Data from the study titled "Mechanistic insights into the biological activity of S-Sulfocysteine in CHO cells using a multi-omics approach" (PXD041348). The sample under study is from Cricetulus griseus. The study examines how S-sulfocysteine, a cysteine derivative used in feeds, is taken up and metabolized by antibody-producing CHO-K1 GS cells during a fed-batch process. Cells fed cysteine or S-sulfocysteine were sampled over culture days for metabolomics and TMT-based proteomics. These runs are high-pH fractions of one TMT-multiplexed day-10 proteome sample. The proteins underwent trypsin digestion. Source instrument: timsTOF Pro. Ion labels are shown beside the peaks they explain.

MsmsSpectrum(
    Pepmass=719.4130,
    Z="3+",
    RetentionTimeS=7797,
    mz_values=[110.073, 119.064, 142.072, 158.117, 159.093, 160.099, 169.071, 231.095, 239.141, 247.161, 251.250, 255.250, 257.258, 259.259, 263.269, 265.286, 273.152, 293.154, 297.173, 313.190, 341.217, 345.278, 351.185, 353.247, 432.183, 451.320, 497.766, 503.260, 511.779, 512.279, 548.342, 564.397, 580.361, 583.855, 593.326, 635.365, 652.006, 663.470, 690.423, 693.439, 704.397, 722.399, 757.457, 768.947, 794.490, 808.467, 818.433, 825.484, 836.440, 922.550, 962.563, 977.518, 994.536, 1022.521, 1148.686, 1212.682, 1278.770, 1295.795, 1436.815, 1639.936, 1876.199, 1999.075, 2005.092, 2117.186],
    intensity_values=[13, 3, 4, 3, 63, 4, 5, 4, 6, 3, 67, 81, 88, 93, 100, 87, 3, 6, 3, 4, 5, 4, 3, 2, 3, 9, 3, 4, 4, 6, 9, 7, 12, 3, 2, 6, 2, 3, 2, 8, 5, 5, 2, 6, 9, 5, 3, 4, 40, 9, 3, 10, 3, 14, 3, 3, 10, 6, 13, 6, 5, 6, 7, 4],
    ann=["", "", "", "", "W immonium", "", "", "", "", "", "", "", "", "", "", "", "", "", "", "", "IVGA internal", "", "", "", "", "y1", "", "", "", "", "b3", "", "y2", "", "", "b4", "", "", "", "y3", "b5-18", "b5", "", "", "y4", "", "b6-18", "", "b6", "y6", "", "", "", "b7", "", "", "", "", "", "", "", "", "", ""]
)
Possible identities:
1. [+304.2071]-GSVSSNWIVGATLEK[+304.2071]: 0.99
Modified residues: a TMTpro tag on the N-terminus and a TMTpro tag on K15 | Theoretical neutral mass: 2155.2134 Da | Intensity explained: 21% | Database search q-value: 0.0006 | Order not shown by the fragments: G1-V3, I8-V9, G10-A11